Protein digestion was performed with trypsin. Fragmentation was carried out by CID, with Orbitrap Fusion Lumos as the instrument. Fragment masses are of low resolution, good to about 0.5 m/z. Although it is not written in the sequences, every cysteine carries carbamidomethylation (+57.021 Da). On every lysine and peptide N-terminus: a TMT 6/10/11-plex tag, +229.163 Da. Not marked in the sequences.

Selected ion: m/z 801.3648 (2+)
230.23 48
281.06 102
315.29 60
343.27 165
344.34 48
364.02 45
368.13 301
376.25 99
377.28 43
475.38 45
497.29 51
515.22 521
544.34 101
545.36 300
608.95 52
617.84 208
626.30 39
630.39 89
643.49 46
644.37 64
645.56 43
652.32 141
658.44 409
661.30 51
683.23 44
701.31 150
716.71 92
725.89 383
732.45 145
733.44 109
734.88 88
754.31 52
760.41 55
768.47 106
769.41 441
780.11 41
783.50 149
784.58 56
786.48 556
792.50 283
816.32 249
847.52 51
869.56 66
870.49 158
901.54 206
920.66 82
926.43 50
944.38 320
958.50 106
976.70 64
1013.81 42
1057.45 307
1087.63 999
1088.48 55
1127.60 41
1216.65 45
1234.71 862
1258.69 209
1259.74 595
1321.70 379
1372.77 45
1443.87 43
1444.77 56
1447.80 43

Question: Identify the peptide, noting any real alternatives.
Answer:
1) DSLLQDGEFSM(ox)D [very strong]

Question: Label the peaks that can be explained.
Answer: 281.06: y2 | 368.13: y3 | 497.29: y4-H2O | 515.22: y4 | 545.36: b3 | 626.30: y5-H2O | 630.39: a4 | 644.37: y5 | 658.44: b4 | 683.23: y6-H2O | 701.31: y6 | 768.47: b5-H2O | 769.41: b5-NH3 | 786.48: b5 | 792.50: parent-H2O²⁺ | 816.32: y7 | 901.54: b6 | 926.43: y8-H2O | 944.38: y8 | 958.50: b7 | 1057.45: y9 | 1087.63: b8 | 1088.48: b8 13C | 1216.65: b9-H2O | 1234.71: b9 | 1321.70: b10

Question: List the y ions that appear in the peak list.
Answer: y2, y3, y4, y5, y6, y7, y8 and y9.

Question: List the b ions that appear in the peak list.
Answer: b3, b4, b5, b6, b7, b8, b9 and b10.

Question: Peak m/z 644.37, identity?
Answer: Ion y5 is the peak at m/z 644.37: the last 5 residues (EFSMD), charge 1+.